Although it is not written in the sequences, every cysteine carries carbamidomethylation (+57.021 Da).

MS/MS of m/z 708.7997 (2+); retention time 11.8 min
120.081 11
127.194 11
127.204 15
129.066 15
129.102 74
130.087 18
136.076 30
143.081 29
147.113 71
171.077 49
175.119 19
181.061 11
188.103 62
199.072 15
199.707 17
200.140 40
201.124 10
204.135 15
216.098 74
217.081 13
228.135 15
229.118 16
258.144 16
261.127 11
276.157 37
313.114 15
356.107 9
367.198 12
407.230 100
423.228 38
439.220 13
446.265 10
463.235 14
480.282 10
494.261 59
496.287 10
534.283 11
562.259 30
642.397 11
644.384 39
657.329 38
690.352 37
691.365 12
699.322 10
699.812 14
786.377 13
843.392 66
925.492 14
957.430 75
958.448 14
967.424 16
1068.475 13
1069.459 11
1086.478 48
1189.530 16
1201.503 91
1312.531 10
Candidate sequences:
  NTDENGEYSPYK - firm, 99%
Calculated monoisotopic mass: 1415.5841 Da; Share of listed intensity explained: 56%; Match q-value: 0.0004; From protein: Alpha-glucosidase 2 (AWC38_SpisGene6436, A0A2B4SIX5); Position in protein: 394-405
Fragment matches: y(1)-H2O 129.102; y(1)-NH3 130.087; imm Y 136.076; y(1) 147.113; a(2) 188.103; b(2)-NH3 199.072; b(2) 216.098; int. TD 217.081; b(3)-H2O 313.114; y(3) 407.230; y(4) 494.261; y(5) 657.329; y(6) 786.377; y(7) 843.392; y(8) 957.430; y(9)-H2O 1068.475; y(9)-NH3 1069.459; y(9) 1086.478; y(10) 1201.503

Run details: Enzymatic digestion was performed using trypsin. Fragmentation type: HCD.